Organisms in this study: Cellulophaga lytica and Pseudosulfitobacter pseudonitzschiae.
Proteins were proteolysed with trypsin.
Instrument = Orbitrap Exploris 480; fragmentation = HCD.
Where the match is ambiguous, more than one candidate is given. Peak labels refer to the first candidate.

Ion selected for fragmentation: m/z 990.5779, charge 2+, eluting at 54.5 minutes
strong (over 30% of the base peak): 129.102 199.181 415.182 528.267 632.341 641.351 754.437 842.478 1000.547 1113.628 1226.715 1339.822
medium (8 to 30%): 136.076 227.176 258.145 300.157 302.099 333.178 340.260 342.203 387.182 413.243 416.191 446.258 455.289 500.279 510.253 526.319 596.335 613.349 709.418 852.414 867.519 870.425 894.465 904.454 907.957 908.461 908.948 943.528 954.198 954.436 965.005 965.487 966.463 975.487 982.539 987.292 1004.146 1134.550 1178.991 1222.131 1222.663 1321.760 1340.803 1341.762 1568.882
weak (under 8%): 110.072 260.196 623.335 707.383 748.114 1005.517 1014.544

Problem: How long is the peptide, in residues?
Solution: Residue count: 18.

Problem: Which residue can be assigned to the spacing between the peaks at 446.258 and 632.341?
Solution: The spacing comes out at 186.083. That corresponds to tryptophan (W), residue mass 186.079.

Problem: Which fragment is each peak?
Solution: y3+ +GEK at 333.178, y4+ +L at 446.258, y5+ +W at 632.341, y7+ +PI at 842.478, y8+ +T at 943.528, y9+ +G at 1000.547, y10+ +I at 1113.628, y11+ +I at 1226.715, b2+ +II at 227.176, b3+ +D at 342.203, b4+ +A at 413.243, b5+ +D at 528.267, b6+ +I at 641.351, b7+ +L at 754.437, b8+ +I at 867.519, y1-H2O+ at 129.102, y2-H2O+ at 258.145, y9-H2O+ at 982.539, b5-H2O+ at 510.253, b6-H2O+ at 623.335, a2+ at 199.181, internal IDA at 300.157, internal DAD at 302.099, internal ILI at 340.260, internal IDAD at 415.182, internal DILI at 455.289

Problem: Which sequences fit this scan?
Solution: IIDADILIIGTPIWLGEK
Estimated probability: 0.99

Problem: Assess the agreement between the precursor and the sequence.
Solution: Computed m/z 990.5744, giving +3.5 ppm error.

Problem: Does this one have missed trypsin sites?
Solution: Missed sites: 0.

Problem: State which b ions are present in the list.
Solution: b2, b3, b4, b5, b6, b7 and b8.

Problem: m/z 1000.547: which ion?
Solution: Ion: y9+. m/z: 1000.547. Corresponds to the last 9 residues (GTPIWLGEK), charge 1+.